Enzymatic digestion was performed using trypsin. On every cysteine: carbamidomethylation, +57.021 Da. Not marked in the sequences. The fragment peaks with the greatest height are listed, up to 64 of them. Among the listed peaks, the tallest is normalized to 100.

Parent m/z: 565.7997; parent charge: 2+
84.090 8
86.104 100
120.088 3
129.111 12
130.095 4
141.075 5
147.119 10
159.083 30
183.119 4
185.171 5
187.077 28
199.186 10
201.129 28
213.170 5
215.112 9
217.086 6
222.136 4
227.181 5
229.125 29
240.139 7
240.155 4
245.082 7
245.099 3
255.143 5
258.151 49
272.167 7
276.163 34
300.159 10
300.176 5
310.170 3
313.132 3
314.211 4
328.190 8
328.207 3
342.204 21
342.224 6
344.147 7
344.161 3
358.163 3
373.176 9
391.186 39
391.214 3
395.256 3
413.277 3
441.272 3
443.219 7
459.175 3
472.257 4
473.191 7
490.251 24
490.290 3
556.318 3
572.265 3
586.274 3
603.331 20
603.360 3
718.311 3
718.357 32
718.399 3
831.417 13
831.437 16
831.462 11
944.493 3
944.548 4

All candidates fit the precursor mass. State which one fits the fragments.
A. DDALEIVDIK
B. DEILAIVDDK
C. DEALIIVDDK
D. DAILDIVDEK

(D)

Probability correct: 99%
Ions assigned:
147.12 y1
276.16 y2
391.19 y3
490.25 y4
603.33 y5
718.36 y6
831.44 y7
944.55 y8
187.08 b2
300.16 b3
258.15 y2-H2O
373.18 y3-H2O
472.26 y4-H2O
159.08 a2
272.17 a3
199.19 int(IL-CO)
201.13 int(LD-CO)
217.09 int(DE-CO)
227.18 int(IL)
229.13 int(LD)
245.08 int(DE)
328.19 int(DIV)
342.20 int(ILD)
344.15 int(VDE)
441.27 int(LDIV)
443.22 int(DIVD)